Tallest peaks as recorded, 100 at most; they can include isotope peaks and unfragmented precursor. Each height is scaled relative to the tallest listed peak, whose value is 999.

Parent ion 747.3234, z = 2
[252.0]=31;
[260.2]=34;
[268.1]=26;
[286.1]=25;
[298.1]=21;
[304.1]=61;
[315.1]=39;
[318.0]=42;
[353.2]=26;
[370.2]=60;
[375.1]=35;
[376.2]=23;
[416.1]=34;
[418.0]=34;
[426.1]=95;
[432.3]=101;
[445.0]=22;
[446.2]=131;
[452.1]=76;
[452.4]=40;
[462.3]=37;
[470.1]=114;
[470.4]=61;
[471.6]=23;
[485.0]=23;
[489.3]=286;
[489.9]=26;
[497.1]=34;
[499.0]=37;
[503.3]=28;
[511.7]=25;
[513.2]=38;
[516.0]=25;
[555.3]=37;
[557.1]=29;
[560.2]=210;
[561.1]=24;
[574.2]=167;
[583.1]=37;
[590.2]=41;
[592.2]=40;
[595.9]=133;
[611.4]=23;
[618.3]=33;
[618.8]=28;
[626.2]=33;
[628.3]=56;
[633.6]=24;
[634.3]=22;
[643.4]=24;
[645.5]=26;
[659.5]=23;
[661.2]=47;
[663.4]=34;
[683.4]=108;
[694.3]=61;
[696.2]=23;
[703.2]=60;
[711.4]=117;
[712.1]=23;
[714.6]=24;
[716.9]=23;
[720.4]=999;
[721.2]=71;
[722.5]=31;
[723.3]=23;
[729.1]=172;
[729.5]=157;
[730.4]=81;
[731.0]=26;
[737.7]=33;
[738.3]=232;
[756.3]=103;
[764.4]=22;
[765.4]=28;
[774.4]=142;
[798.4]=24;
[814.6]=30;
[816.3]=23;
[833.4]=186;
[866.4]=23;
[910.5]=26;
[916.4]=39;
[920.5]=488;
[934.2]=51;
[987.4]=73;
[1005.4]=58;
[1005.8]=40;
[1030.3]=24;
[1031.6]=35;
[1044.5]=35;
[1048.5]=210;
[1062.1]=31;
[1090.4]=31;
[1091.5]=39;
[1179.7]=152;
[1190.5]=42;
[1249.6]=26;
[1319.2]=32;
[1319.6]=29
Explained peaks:
ion	m/z
y2-H2O+	286.1
y2+	304.1
b4+	315.1
y4+	432.3
b5+	446.2
y5+	489.3
y6+	560.2
y6+ M+1	561.1
b6+	574.2
y13++	683.4
y7+	720.4
y7+ M+1	721.2
parent-H2O++	738.3
b8-H2O+	756.3
b8+	774.4
y8+	833.4
b9-H2O+	916.4
y9+	920.5
b10-H2O+	987.4
b10+	1005.4
b11-H2O+	1044.5
y10+	1048.5
a12+	1091.5
y11+	1179.7
b13+	1190.5
b14+	1319.6
Top candidate: AGGEMQSIC(cam)AGGAER
Assignment confidence: near certain, 99%
Elemental formula: C57H96N20O23S2
Calculated monoisotopic mass: 1492.6399 Da
Matched intensity: 57%
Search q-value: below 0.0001
Protein: Probable acetate kinase (AB1Y20_007935, A0AB34IU47)
Position in protein: 68-82
Protein's organism: Prymnesium parvum
Measured neutral mass: 1492.632 Da
Order not fixed by the main ion series: A1-G2, G3-E4, G12-A13

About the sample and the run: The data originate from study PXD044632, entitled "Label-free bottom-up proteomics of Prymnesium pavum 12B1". The biological material was derived from Prymnesium parvum. The sample: strain: 12B1; material: lyophilized cell pellet; extract: tryptic peptides (urea/SDS lysate). Protein cleavage by trypsin. The mass spectrometer used was Orbitrap Fusion, with CID as the fragmentation method. Fragment m/z values are accurate only to about 0.5.